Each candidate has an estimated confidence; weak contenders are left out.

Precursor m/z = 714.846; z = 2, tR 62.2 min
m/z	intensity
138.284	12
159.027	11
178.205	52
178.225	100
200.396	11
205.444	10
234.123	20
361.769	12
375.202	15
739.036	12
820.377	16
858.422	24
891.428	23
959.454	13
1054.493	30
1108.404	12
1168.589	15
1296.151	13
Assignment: NFLYAWC[Carbamidomethyl]GK[GG]R 90%
PTMs: carbamidomethylation on C7 and a diglycine remnant of ubiquitin on K9; Calculated monoisotopic mass: 1427.6768 Da; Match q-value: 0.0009; Protein match: ATP-dependent RNA helicase A (DHX9, Q08211); Precursor neutral mass: 1427.677 Da; Stretches of unproven order: N1-L3, W6-R10
Peaks accounted for:
y7 1054.49
y6 891.43
a2 234.12
y5 820.38
b3 375.20

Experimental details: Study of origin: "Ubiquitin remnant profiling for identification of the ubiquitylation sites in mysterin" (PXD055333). The sample is from Homo sapiens. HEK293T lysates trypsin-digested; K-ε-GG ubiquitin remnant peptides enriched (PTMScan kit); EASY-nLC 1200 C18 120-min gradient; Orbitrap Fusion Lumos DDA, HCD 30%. Conditions of this sample: strain: HEK293T; material: cells; genotype: mysterin wild type overexpression; extract: K-ε-GG ubiquitin remnant peptide enrichment. Protein cleavage by trypsin. The mass spectrometer used was Orbitrap Fusion Lumos, with HCD as the fragmentation method.